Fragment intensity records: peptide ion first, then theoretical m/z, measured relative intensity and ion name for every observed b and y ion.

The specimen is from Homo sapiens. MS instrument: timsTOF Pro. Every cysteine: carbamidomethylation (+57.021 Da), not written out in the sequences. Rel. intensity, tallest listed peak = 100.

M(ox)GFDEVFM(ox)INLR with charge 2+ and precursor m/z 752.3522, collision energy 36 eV
515.330; 100% [y4] | 809.434; 79% [y6] | 467.159; 79% [b4]
662.365; 45% [y5] | 908.502; 44% [y7] | 205.064; 41% [b2]
352.133; 33% [b3] | 402.246; 32% [y3] | 1299.640; 23% [y10]
596.202; 22% [b5] | 989.374; 21% [b8] | 1152.572; 20% [y9]
695.271; 17% [b6] | 842.339; 15% [b7] | 288.203; 11% [y2]
1037.545; 5% [y8]

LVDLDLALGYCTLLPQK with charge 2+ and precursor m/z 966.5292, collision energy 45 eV
372.224; 100% [y3] | 328.187; 67% [b3] | 740.419; 54% [b7]
1079.555; 40% [y9] | 1192.639; 38% [y10] | 556.298; 35% [b5]
441.271; 23% [b4] | 275.171; 23% [y2] | 485.308; 22% [y4]
853.503; 21% [b8] | 1560.834; 21% [b14] | 859.471; 21% [y7]
598.392; 20% [y5] | 669.382; 19% [b6] | 1491.788; 19% [y13]
1263.677; 19% [y11] | 1376.761; 18% [y12] | 1073.588; 16% [b10]
1022.534; 15% [y8] | 699.440; 14% [y6] | 1233.618; 12% [b11]
213.160; 12% [b2] | 910.524; 10% [b9] | 1334.666; 5% [b12]

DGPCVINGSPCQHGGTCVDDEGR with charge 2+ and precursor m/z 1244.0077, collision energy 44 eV
476.210; 100% [y4] | 591.237; 81% [y5] | 361.183; 78% [y3]
1008.405; 59% [y9] | 1422.589; 57% [b13] | 1202.485; 55% [y11]
900.388; 35% [b9] | 1065.427; 30% [y10] | 756.334; 16% [b7]
1157.471; 15% [b11]

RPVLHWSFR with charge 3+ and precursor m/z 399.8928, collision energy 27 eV
466.314; 100% [b4] | 595.299; 99% [y4] | 603.373; 45% [b5]
409.219; 42% [y3] | 472.759; 33% [y7 2+] | 366.682; 24% [y5 2+]
512.280; 18% [b8 2+] | 322.187; 15% [y2] | 353.230; 14% [b3]
732.358; 13% [y5] | 845.442; 13% [y6] | 254.161; 10% [b2]

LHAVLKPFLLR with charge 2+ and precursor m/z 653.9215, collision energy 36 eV
886.587; 100% [y7] | 645.408; 82% [y5] | 251.150; 60% [b2]
773.503; 55% [y6] | 322.187; 42% [b3] | 1056.693; 42% [y9]
421.256; 41% [b4] | 534.340; 22% [b5] | 662.435; 22% [b6]
548.355; 18% [y4] | 759.488; 18% [b7] | 1132.724; 15% [b10]
985.656; 8% [y8]

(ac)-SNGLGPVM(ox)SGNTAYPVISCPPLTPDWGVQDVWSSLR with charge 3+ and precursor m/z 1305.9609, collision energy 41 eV
976.997; 100% [y17 2+] | 1100.528; 78% [y19 2+] | 823.402; 68% [y14 2+]
772.878; 66% [y13 2+] | 1255.131; 65% [y22 2+] | 462.267; 64% [y4]
648.346; 63% [y5] | 747.415; 63% [y6] | 1057.012; 63% [y18 2+]
1157.070; 61% [y20 2+] | 1332.670; 53% [y11] | 375.235; 51% [y3]
990.500; 45% [y8] | 288.203; 43% [y2] | 1336.662; 41% [y23 2+]
862.442; 31% [y7]

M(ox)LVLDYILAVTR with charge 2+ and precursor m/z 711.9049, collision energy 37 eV
360.195; 100% [b3] | 559.356; 64% [y5] | 835.504; 60% [y7]
446.272; 59% [y4] | 261.127; 45% [b2] | 864.454; 45% [b7]
1063.615; 44% [y9] | 672.440; 43% [y6] | 375.235; 42% [y3]
950.531; 40% [y8] | 1162.683; 38% [y10] | 751.370; 27% [b6]
473.279; 22% [b4] | 588.306; 8% [b5]

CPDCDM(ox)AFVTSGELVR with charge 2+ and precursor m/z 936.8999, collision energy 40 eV
761.415; 100% [y7] | 573.336; 72% [y5] | 1340.651; 69% [y12]
533.148; 61% [b4] | 795.211; 60% [b6] | 1112.385; 58% [b9]
860.484; 53% [y8] | 274.187; 52% [y2] | 1225.625; 52% [y11]
1300.464; 52% [b11] | 373.118; 51% [b3] | 648.175; 51% [b5]
1007.552; 50% [y9] | 516.314; 48% [y4] | 1486.528; 44% [b13]
1013.316; 34% [b8] | 660.367; 29% [y6] | 387.271; 27% [y3]
1078.589; 24% [y10] | 866.248; 12% [b7] | 1615.709; 11% [y14]

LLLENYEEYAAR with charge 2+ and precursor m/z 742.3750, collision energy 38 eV
738.342; 100% [y6] | 609.299; 79% [y5] | 901.405; 54% [y7]
1144.491; 52% [y9] | 480.257; 40% [y4] | 583.345; 39% [b5]
1015.448; 39% [y8] | 1257.575; 37% [y10] | 227.175; 35% [b2]
246.156; 32% [y2] | 469.302; 31% [b4] | 340.259; 28% [b3]
317.193; 19% [y3] | 1370.659; 10% [y11] | 746.408; 10% [b6]
875.451; 5% [b7]

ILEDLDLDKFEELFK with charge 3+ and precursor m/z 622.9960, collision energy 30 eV
642.330; 100% [y10 2+] | 471.245; 88% [b4] | 756.385; 83% [y12 2+]
528.274; 72% [y8 2+] | 536.308; 70% [y4] | 820.906; 65% [y13 2+]
665.350; 60% [y5] | 812.419; 57% [y6] | 294.181; 56% [y2]
227.175; 45% [b2] | 1055.541; 41% [y8] | 940.514; 40% [y7]
877.448; 36% [y14 2+] | 666.340; 31% [b11 2+] | 699.356; 30% [b6]
407.265; 29% [y3] | 1055.562; 25% [b9] | 1283.652; 25% [y10]
698.872; 19% [y11 2+] | 812.440; 11% [b7]

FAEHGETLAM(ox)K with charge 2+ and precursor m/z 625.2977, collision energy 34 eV
365.185; 100% [y3] | 772.326; 96% [b7] | 765.381; 94% [y7]
485.214; 92% [b4] | 542.236; 85% [b5] | 885.410; 65% [b8]
294.148; 53% [y2] | 219.113; 52% [b2] | 1031.483; 51% [y9]
671.278; 42% [b6] | 478.269; 40% [y4] | 902.440; 39% [y8]
956.447; 39% [b9] | 348.155; 37% [b3] | 1103.483; 36% [b10]
708.360; 35% [y6] | 579.317; 25% [y5]

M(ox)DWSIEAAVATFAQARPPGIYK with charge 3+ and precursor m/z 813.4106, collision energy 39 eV
263.070; 100% [b2] | 830.962; 89% [y16 2+] | 1146.095; 82% [y21 2+]
895.483; 81% [y17 2+] | 1088.581; 79% [y20 2+] | 778.308; 78% [b6]
1100.621; 73% [y10] | 310.176; 67% [y2] | 536.181; 58% [b4]
995.541; 58% [y19 2+] | 1247.690; 58% [y11] | 449.149; 56% [b3]
649.265; 56% [b5] | 795.444; 53% [y15 2+] | 674.387; 46% [y6]
710.391; 37% [y13 2+] | 901.525; 33% [y8] | 577.334; 11% [y5]
849.345; 11% [b7] | 952.025; 11% [y18 2+]

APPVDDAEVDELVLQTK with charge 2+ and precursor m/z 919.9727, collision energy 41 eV
489.303; 100% [y4] | 666.309; 72% [b7] | 595.272; 62% [b6]
588.372; 57% [y5] | 376.219; 47% [y3] | 1350.642; 41% [b13]
248.160; 38% [y2] | 1009.447; 36% [b10] | 795.352; 33% [b8]
701.456; 30% [y6] | 1244.673; 30% [y11] | 1670.848; 29% [y15]
480.245; 28% [b5] | 830.498; 21% [y7] | 894.420; 21% [b9]
365.218; 20% [b4] | 1474.727; 20% [y13] | 1173.636; 19% [y10]
1044.594; 19% [y9] | 945.525; 11% [y8] | 1591.785; 10% [b15]

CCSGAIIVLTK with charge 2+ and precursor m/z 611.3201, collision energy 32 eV
361.245; 100% [y3] | 686.481; 42% [y6] | 649.243; 36% [b6]
901.572; 35% [y9] | 460.313; 33% [y4] | 814.540; 33% [y8]
248.160; 30% [y2] | 465.122; 26% [b4] | 762.327; 23% [b7]
408.101; 21% [b3] | 573.397; 19% [y5] | 1075.527; 19% [b10]
321.069; 18% [b2] | 1061.602; 17% [y10] | 974.480; 15% [b9]
536.159; 13% [b5] | 861.396; 12% [b8] | 757.518; 10% [y7]